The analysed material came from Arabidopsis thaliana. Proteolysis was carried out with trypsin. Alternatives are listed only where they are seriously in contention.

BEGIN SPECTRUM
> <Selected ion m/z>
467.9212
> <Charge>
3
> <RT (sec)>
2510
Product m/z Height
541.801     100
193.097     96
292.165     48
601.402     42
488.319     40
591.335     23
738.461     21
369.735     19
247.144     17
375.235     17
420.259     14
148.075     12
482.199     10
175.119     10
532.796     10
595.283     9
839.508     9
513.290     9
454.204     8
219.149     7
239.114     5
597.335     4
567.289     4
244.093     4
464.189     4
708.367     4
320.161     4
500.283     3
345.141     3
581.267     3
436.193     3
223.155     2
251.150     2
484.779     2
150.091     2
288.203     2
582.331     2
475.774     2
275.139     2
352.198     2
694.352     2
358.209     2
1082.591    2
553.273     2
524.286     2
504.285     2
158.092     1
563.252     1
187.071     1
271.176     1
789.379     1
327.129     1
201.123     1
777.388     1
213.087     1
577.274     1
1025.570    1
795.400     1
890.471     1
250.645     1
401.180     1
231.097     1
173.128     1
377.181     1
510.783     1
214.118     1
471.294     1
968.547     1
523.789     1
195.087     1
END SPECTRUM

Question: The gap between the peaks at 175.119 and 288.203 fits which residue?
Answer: The step is 113.084; leucine or isoleucine (L/I) has residue mass 113.084 and matches it.

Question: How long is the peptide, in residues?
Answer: Number of residues: 12.

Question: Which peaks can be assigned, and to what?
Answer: {"y1-NH3": 158.092, "internal IS-CO": 173.128, "y1": 175.119, "internal GE": 187.071, "a1": 193.097, "internal IS": 201.123, "internal ET-H2O": 213.087, "internal VGG": 214.118, "internal HI-CO": 223.155, "internal ET": 231.097, "internal TH": 239.114, "internal GGE": 244.093, "internal HI": 251.150, "y2-NH3": 271.176, "y2": 288.203, "a2": 292.165, "b2": 320.161, "internal GGET": 345.141, "internal THI": 352.198, "y3-NH3": 358.209, "y6++": 369.735, "y3": 375.235, "b3": 377.181, "b7++": 401.180, "y7++": 420.259, "y4-NH3": 471.294, "y8-H2O++": 475.774, "y8++": 484.779, "y4": 488.319, "y9-H2O++": 504.285, "y9++": 513.290, "y10-H2O++": 532.796, "y10++": 541.801, "y11-H2O++": 582.331, "y11++": 591.335, "y5": 601.402, "y6": 738.461, "y7": 839.508, "y8": 968.547, "y9": 1025.570, "y10": 1082.591}

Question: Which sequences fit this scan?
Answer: (+57.02)-YVGGETHIISIR, probability 90%

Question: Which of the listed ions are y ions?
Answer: y1, y2, y3, y4, y5, y6, y7, y8, y9, y10 and y11.

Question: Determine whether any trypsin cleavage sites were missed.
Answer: Missed sites: 0.